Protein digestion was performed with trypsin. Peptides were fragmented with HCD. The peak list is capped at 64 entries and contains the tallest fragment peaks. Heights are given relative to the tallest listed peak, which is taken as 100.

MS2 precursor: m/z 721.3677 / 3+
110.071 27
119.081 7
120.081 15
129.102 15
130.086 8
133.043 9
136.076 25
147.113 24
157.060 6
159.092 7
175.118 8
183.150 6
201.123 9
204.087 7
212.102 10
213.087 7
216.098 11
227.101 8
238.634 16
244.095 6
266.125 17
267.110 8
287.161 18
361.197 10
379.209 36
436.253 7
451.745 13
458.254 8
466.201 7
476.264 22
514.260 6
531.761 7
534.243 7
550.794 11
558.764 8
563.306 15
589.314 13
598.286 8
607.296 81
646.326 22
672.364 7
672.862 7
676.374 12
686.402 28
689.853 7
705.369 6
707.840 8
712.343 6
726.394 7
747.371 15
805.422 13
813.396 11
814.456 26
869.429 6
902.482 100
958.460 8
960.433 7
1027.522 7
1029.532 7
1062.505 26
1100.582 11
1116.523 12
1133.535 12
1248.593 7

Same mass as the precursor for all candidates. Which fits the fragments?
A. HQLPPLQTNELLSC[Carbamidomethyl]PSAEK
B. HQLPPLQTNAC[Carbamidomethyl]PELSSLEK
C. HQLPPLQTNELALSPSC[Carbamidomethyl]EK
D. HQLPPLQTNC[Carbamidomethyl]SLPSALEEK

Answer: B
Matched b and y ions per candidate: 11 for A, 20 for B, 11 for C and 12 for D.

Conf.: near certain, 99%
Assignments: 902.482 is y(8), 379.209 is b(3), 686.402 is b(6), 110.071 is imm(H), 814.456 is b(7), 1062.505 is y(9), 147.113 is y(1), 476.264 is b(4), 287.161 is b(5)²⁺, 266.125 is b(2), 238.634 is b(4)²⁺, 129.102 is y(1)-H2O, 563.306 is y(5), 451.745 is y(8)²⁺, 805.422 is y(7), 1133.535 is y(10), 1116.523 is y(10)-NH3, 676.374 is y(6), 216.098 is internal-TN, 1100.582 is b(10), 550.794 is b(10)²⁺, 361.197 is b(3)-H2O, 133.043 is imm(C(cam)), 201.123 is internal-LS, 130.086 is y(1)-NH3, 458.254 is b(8)²⁺, 558.764 is y(10)-NH3²⁺, 227.101 is internal-PE, 1029.532 is b(9), 436.253 is internal-QLPP, 531.761 is y(9)²⁺